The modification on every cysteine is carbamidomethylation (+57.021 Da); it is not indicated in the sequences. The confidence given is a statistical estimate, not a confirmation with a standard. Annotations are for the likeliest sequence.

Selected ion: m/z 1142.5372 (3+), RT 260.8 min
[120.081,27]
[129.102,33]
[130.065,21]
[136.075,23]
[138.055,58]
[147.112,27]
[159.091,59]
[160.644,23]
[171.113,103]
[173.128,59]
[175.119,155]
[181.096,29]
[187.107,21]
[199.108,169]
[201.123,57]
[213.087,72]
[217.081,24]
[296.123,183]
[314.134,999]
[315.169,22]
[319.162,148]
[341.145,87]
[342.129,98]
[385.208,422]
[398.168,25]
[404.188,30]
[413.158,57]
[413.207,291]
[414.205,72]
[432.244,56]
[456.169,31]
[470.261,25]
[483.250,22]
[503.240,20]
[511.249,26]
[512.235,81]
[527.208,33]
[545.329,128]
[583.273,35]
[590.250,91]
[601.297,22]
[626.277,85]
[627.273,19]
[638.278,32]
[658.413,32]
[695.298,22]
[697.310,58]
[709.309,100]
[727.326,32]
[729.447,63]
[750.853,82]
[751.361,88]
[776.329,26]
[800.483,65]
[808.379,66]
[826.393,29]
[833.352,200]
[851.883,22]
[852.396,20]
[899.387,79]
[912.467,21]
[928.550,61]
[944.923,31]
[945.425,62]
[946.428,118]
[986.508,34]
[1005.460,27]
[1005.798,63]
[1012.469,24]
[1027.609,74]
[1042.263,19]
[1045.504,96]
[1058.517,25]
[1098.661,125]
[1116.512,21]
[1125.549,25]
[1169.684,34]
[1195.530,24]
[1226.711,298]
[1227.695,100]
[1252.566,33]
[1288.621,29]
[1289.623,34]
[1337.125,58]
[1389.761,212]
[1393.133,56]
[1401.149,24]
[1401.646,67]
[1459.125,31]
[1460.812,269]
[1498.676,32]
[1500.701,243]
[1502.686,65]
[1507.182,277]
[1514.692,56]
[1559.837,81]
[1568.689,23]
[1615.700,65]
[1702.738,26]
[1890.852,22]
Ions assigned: 175.119 -> y(1), 404.188 -> y(3), 590.250 -> y(5), 776.329 -> y(6), 833.352 -> y(7), 946.428 -> y(8), 1045.504 -> y(9), 1288.621 -> y(11), 1500.701 -> y(13), 750.853 -> y(13)^2, 808.379 -> y(14)^2, 1702.738 -> y(15), 851.883 -> y(15)^2, 944.923 -> y(16)^2, 1195.530 -> y(20)^2, 1337.125 -> y(23)^2, 1401.149 -> y(24)^2, 1507.182 -> y(26)^2, 199.108 -> b(2), 314.134 -> b(3), 413.207 -> b(4), 1498.676 -> y(26)-NH3^2, 181.096 -> b(2)-H2O, 296.123 -> b(3)-H2O, 1502.686 -> b(27)-H2O^2, 171.113 -> a(2), 385.208 -> a(4), 213.087 -> internal-PD, 217.081 -> internal-TD, 341.145 -> internal-PDQ, 398.168 -> internal-PDQG, 511.249 -> internal-PDQGL, 159.091 -> W immonium, 751.361 -> y(13)^2 M+1, 945.425 -> y(16)^2 M+1, 1289.623 -> y(11) M+1, 1401.646 -> y(24)^2 M+1
Rank 1: PTDVPDQGLLCDLLWSDPDKDVLGWGENDR (confidence 99%)
Modified residues: only the fixed ones
Theoretical neutral mass: 3424.5881 Da
Protein: Serine/threonine-protein phosphatase PP1-gamma catalytic subunit (PPP1CC, P36873)
Location: 192-221
Order taken from the database: P1-T2, P5-D6, G8-L10, C11-L14, P18-D19, K20-D21, G26-E27, N28-D29

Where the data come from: The sample material stems from Homo sapiens. Recorded for this sample: material: ejaculated spermatozoa. Proteolysis was carried out with trypsin. Dissociation method: HCD.